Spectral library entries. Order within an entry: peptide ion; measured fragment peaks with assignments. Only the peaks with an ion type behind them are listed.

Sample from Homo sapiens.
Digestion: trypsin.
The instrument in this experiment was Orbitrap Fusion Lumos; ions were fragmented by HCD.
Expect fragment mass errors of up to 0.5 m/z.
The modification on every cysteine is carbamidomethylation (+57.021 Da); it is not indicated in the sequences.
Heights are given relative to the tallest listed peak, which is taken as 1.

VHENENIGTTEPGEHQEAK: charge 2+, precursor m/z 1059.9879
(895.5, 1.00) [y8]  (237.2, 0.74) [b2]  (1283.7, 0.73) [y12]  (1051.4, 0.54) [precursor-H2O++]  (366.2, 0.49) [b3]
(836.4, 0.46) [b7]  (896.5, 0.44) [y8 isotope]  (723.3, 0.35) [b6]  (1010.7, 0.33) [y18++]  (1284.6, 0.33) [y12 isotope]
(612.4, 0.28) [y5]  (609.3, 0.22) [b5]  (1224.6, 0.22) [b11]  (942.2, 0.19) [y17++]  (837.5, 0.18) [b7 isotope]
(1226.6, 0.16) [y11]  (1024.5, 0.15) [y9]  (1206.6, 0.15) [b11-H2O]  (475.2, 0.15) [y4]  (220.2, 0.14) [b2-NH3]
(1125.5, 0.14) [y10]  (1225.6, 0.14) [b11 isotope]  (480.3, 0.13) [b4]  (1006.5, 0.13) [y9-H2O]  (724.2, 0.12) [b6 isotope]
(1396.7, 0.12) [y13]  (1126.6, 0.12) [y10 isotope]  (893.4, 0.11) [b8]  (458.2, 0.11) [y4-NH3]  (457.2, 0.10) [y4-H2O]
(209.1, 0.10) [a2]  (1265.7, 0.09) [y12-H2O]  (1207.5, 0.08) [b11-H2O isotope]  (367.2, 0.08) [b3 isotope]  (994.4, 0.08) [b9]
(819.5, 0.07) [b7-NH3]  (1227.6, 0.07) [y11 isotope]  (610.2, 0.07) [b5 isotope]  (1266.8, 0.07) [y12-H2O isotope]  (613.3, 0.07) [y5 isotope]
(452.2, 0.07) [a4]
Conf.: near certain